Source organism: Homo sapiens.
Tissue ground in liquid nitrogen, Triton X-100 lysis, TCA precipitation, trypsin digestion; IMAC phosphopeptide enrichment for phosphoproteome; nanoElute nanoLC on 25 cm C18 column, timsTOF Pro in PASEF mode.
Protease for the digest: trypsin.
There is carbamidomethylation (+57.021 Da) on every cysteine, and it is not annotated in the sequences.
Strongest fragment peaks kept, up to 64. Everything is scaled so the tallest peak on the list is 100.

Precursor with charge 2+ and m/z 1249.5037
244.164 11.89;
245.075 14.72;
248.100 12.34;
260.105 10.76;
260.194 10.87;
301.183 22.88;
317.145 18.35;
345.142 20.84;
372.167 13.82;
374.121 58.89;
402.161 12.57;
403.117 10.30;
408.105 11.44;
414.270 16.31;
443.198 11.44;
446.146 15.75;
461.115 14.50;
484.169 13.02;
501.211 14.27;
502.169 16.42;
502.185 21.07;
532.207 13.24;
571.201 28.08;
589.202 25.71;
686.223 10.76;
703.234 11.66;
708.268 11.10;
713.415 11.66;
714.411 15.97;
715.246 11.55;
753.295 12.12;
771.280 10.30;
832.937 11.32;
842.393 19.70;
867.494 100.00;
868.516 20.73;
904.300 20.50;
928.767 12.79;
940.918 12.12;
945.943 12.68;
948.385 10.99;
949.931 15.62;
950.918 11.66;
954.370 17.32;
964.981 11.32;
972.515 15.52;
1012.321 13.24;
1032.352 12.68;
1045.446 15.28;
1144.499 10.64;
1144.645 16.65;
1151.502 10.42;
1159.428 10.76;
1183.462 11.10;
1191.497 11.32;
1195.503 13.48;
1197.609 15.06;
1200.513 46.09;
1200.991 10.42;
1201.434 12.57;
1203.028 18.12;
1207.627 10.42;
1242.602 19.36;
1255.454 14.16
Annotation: [(244.164, "y2"), (245.075, "b2"), (301.183, "y3"), (374.121, "b3"), (414.270, "y4"), (484.169, "b4-18"), (502.185, "b4"), (571.201, "b5-18"), (589.202, "b5"), (713.415, "y7"), (771.280, "b7-18"), (867.494, "y9"), (904.300, "b8"), (949.931, "y20-98(2+)"), (1032.352, "b10"), (1144.645, "y12-98"), (1183.462, "y23-17(2+)"), (1200.513, "p-98(2+)"), (1242.602, "y12"), (1255.454, "b13-98")]
Peptide candidates:
1. DEEQSEADAGS[Phospho]GPPT[Phospho]PGPTTLGPK (probable)
2. DEEQS[Phospho]EADAGSGPPT[Phospho]PGPTTLGPK (outside chance)
Modified residues: phosphorylation on S11 and phosphorylation on T15; Chemical formula: C97H154N26O47P2; Calculated monoisotopic mass: 2496.9935 Da; Error: -0.3 ppm; Share of listed intensity explained: 45%; Bond coverage: 12 of 23; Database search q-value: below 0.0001; Protein match: Helicase SRCAP (SRCAP, Q6ZRS2); Taxon: Homo sapiens; Measured neutral mass: 2496.993 Da; Order not fixed by the main ion series: D1-E2, E6-D8, A9-G10, S11-G12, P13-T15, P16-G17, P18-T20, P23-K24